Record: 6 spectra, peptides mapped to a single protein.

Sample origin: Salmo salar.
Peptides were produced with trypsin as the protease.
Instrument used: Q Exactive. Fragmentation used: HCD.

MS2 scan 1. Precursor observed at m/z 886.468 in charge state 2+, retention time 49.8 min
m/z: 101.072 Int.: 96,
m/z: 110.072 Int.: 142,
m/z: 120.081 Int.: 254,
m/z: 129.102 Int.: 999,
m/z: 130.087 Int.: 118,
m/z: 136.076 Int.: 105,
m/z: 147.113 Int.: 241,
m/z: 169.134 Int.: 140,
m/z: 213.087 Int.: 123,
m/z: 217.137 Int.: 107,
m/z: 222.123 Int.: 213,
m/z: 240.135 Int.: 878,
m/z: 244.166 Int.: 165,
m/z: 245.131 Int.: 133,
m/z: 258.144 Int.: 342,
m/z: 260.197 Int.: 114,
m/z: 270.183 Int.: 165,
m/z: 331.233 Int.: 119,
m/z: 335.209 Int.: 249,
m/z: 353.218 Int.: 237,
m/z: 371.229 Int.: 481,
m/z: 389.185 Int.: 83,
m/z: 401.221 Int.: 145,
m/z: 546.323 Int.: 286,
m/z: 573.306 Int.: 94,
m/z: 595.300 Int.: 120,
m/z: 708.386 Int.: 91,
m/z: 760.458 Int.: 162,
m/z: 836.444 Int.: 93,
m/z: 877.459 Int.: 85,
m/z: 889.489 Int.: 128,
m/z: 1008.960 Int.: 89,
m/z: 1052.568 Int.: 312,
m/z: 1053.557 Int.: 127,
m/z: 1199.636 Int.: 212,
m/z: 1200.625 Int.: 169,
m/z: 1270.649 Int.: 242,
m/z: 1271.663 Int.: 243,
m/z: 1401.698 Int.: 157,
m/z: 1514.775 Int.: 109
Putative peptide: EKLMAFYETISQAIK
Chance of being right: 0.99
Other contenders: none close
Marked peaks: Imm-Q (101.07) | Imm-F (120.08) | y1-H2O (129.10) | y1-NH3 (130.09) | Imm-Y (136.08) | y1 (147.11) | internal LM-CO (217.14) | b2-H2O (240.14) | internal LM (245.13) | b2 (258.14) | y2 (260.20) | y3 (331.23) | b3-H2O (353.22) | b3 (371.23) | y5 (546.32) | b5 (573.31) | y7 (760.46) | prec-H2O++ (877.46) | y8 (889.49) | y9 (1052.57) | y10 (1199.64) | y11 (1270.65) | y11 iso1 (1271.66) | y12 (1401.70) | y13 (1514.78)

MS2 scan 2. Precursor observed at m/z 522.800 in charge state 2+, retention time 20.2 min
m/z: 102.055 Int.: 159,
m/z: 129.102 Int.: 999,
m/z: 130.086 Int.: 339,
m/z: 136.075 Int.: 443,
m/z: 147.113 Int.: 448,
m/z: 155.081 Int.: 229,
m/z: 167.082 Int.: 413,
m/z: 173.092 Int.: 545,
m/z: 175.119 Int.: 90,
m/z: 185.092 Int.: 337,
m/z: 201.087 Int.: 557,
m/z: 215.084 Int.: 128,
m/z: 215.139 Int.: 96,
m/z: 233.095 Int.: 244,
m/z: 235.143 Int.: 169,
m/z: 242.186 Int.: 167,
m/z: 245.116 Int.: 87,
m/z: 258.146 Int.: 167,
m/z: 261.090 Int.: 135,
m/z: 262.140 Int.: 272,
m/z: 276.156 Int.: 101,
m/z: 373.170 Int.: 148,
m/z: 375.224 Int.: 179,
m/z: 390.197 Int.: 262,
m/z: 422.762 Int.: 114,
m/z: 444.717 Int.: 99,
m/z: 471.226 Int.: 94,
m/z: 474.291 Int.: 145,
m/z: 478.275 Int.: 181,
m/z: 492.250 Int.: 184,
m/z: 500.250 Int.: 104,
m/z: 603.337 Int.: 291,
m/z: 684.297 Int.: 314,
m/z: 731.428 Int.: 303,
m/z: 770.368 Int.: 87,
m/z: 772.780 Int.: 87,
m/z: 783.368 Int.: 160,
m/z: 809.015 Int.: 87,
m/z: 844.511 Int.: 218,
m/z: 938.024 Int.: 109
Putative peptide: AELKEVLDK
Chance of being right: 0.99
Other contenders: none close
Marked peaks: Imm-E (102.06) | y1-H2O (129.10) | y1-NH3 (130.09) | y1 (147.11) | a2 (173.09) | b2 (201.09) | y2-NH3 (245.12) | y2 (262.14) | y3 (375.22) | y7++ (422.76) | y4 (474.29) | y8-H2O++ (478.28) | y5 (603.34) | y6 (731.43) | y7 (844.51)

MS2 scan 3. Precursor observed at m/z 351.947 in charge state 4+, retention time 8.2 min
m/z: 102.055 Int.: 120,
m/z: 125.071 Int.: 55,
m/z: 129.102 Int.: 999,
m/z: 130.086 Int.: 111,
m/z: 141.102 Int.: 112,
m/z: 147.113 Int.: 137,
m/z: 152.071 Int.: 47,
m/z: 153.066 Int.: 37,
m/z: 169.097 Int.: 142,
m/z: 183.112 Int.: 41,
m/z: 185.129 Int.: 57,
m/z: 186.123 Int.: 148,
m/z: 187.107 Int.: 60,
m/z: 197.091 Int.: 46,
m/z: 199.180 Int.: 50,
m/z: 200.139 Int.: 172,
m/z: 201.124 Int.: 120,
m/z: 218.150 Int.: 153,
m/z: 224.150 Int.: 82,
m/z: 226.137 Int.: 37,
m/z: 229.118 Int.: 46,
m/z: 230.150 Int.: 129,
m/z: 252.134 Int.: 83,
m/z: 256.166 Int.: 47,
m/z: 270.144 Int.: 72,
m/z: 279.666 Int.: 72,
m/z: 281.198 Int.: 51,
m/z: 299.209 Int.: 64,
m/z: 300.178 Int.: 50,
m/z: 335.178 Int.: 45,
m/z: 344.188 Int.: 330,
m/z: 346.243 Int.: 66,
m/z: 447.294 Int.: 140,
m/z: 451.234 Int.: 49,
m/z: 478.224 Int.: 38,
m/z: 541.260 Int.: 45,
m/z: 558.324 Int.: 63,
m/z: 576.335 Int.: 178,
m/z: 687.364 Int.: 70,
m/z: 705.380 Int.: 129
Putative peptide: AKVSTNVEETKAK
Chance of being right: 0.99
Other contenders: none close
Marked peaks: Imm-E (102.06) | y1-H2O (129.10) | y1-NH3 (130.09) | b3-H2O++ (141.10) | y1 (147.11) | internal VS-H2O (169.10) | b2-NH3 (183.11) | internal VS (187.11) | b2 (200.14) | y2-NH3 (201.12) | y2 (218.15) | y4++ (224.15) | internal VE (229.12) | internal TK (230.15) | y5-H2O++ (279.67) | b3-H2O (281.20) | b3 (299.21) | y6-H2O++ (344.19) | y3 (346.24) | y4 (447.29) | y8-NH3++ (451.23) | y5-H2O (558.32) | y5 (576.34) | y6-H2O (687.36) | y6 (705.38)

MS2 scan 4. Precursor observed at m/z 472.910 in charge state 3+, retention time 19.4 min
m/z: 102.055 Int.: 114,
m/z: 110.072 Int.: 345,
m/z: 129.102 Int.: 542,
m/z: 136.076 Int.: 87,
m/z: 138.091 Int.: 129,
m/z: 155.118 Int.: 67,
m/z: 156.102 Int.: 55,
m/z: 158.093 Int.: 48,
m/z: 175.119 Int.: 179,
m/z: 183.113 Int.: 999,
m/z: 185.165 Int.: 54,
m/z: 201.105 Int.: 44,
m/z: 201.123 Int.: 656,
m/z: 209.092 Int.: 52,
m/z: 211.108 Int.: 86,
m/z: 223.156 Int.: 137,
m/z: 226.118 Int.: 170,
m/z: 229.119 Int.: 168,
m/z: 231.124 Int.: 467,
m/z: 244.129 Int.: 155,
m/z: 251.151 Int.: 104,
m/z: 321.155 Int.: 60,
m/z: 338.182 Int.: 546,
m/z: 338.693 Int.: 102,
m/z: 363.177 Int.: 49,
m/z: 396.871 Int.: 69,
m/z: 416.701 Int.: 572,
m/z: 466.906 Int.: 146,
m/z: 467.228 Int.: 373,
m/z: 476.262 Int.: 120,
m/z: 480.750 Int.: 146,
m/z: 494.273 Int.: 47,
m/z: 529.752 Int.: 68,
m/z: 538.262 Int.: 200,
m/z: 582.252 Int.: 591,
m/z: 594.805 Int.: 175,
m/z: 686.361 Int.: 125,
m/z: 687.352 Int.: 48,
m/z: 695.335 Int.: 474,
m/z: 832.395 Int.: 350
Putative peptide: EVLDKHIDEYR
Chance of being right: 0.99
Other contenders: none close
Marked peaks: a1 (102.06) | Imm-H (110.07) | Imm-Y (136.08) | y1-NH3 (158.09) | y1 (175.12) | a2 (201.12) | b2-H2O (211.11) | internal HI-CO (223.16) | b2 (229.12) | internal DK (244.13) | internal HI (251.15) | y2-NH3 (321.16) | y2 (338.18) | y9+++ (396.87) | y6++ (416.70) | prec-H2O+++ (466.91) | y3 (467.23) | y7++ (480.75) | internal LDKH (494.27) | y8-NH3++ (529.75) | y8++ (538.26) | y4 (582.25) | y9++ (594.81) | y5 (695.34) | y6 (832.40)

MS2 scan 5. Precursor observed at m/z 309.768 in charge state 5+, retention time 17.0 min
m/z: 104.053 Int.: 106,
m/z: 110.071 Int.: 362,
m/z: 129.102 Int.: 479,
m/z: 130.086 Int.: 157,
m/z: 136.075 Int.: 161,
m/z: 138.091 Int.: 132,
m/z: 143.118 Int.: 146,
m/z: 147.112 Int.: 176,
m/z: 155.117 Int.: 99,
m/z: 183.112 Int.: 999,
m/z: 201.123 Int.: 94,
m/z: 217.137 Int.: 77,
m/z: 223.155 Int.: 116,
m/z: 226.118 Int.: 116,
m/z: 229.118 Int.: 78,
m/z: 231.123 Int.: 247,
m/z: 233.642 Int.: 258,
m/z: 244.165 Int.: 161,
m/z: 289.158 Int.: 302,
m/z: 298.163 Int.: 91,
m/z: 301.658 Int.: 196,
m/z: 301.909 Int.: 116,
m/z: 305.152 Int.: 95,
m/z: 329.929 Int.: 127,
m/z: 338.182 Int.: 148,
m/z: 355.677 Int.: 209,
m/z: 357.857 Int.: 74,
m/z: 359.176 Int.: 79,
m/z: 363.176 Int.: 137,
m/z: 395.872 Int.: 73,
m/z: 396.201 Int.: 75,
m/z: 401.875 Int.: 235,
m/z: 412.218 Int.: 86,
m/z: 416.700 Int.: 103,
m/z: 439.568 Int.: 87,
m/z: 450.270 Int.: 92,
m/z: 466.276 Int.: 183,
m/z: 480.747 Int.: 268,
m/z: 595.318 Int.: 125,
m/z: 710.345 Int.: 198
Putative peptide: EVLDKHIDEYRK
Chance of being right: 0.99
Other contenders: none close
Marked peaks: Imm-H (110.07) | y1-H2O (129.10) | y1-NH3 (130.09) | Imm-Y (136.08) | y1 (147.11) | a2 (201.12) | b2 (229.12) | y3++ (233.64) | y4-H2O++ (289.16) | y4++ (298.16) | y5++ (355.68) | y9+++ (401.88) | y6++ (412.22) | y10+++ (439.57) | y3 (466.28) | y7++ (480.75) | y4 (595.32) | y5 (710.35)

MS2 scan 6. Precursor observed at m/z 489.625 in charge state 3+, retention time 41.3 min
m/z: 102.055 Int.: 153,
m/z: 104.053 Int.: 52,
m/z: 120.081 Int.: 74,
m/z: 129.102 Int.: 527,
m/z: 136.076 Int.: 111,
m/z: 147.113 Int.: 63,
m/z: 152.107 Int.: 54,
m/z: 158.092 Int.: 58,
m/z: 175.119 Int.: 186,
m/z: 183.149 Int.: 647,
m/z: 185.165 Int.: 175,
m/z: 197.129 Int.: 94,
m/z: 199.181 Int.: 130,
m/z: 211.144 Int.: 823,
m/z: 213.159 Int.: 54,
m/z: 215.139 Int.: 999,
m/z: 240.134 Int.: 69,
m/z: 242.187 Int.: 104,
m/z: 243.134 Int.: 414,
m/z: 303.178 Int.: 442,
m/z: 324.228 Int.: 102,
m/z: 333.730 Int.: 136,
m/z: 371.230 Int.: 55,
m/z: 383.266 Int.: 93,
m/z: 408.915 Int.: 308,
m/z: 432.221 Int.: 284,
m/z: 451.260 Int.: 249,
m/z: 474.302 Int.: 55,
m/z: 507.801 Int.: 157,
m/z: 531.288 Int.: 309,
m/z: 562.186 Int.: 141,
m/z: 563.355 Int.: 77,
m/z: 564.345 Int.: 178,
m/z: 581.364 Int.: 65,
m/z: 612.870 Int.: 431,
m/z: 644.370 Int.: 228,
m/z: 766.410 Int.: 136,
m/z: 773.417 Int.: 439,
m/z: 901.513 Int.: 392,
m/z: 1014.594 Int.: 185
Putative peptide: LEPLIKEIVEQR
Chance of being right: 0.99
Other contenders: none close
Marked peaks: Imm-E (102.06) | y1-NH3 (158.09) | y1 (175.12) | internal PL-CO (183.15) | internal IV-CO (185.17) | internal PL (211.14) | internal IV (213.16) | a2 (215.14) | internal IK (242.19) | b2 (243.13) | y2 (303.18) | internal PLI (324.23) | internal IKE (371.23) | y10+++ (408.92) | y3 (432.22) | y7++ (451.26) | y8++ (507.80) | y4 (531.29) | y9++ (564.35) | internal PLIKE (581.36) | y10++ (612.87) | y5 (644.37) | y6 (773.42) | y7 (901.51) | y8 (1014.59)

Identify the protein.
Apolipoprotein A-I (APOA1, B5XBH3).

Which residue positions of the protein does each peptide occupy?
AELKEVLDK (122-130), EVLDKHIDEYR (126-136), EVLDKHIDEYRK (126-137), LEPLIKEIVEQR (139-150), AKVSTNVEETKAK (170-182), EKLMAFYETISQAIK (247-261).

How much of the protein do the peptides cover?
Covered residues: 56/262 (21%).